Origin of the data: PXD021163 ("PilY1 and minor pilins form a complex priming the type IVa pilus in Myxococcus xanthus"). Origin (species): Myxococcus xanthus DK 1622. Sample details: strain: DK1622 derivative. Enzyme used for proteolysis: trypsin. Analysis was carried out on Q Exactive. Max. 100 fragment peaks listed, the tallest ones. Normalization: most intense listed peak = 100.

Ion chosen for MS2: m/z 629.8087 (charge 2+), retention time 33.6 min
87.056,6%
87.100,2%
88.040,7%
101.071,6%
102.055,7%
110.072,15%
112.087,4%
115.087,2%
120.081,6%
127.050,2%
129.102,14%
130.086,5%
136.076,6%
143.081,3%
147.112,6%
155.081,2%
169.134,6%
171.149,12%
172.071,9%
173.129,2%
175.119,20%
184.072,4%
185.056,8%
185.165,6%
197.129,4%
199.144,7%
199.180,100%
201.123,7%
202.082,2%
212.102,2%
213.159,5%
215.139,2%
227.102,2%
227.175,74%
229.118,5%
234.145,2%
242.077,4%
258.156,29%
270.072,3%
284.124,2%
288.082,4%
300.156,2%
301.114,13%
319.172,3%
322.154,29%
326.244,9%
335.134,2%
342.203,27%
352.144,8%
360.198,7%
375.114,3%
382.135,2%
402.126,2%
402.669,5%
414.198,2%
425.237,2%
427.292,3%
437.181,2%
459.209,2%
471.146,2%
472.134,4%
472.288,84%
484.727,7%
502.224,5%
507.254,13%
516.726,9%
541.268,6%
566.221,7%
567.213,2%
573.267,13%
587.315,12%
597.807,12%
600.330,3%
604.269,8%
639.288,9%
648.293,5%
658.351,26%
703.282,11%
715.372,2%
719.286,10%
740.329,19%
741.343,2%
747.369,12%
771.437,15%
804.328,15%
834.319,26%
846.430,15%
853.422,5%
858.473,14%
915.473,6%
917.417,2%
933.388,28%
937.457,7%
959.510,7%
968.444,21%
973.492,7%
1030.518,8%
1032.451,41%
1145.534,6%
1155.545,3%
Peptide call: ILDLTHEDM(ox)R
Confidence: 99%
Precursor mass error: +0.4 ppm | Matched intensity: 50% | Cleavages seen: 9 of 9 | Protein match: Glyceraldehyde-3-phosphate dehydrogenase (gapA, Q1D8J1) | Protein positions: 188-197 | Species: Myxococcus xanthus | Observed mass: 1257.603 Da
Assignments:
88.040 immonium D
102.055 immonium E
110.072 immonium H
112.087 immonium R-17
175.119 y1
199.180 a2
227.175 b2
258.156 y2-64
322.154 y2
342.203 b3
352.144 y5(2+)
382.135 internal-HED
402.669 y6(2+)
437.181 y3
459.209 y7(2+)
484.727 y8-64(2+)
502.224 y4-64
516.726 y8(2+)
541.268 y9-64(2+)
566.221 y4
573.267 y9(2+)
597.807 p-64(2+)
639.288 y5-64
703.282 y5
740.329 y6-64
804.328 y6
853.422 y7-64
917.417 y7
937.457 b8
968.444 y8-64
1032.451 y8
1145.534 y9
Probably mixed in: NGEIVVVDDSGR (2+), giving b2 172.071, b3 301.114, y3 319.172, b4 414.198, y6 648.293, y8 846.430, y9 959.510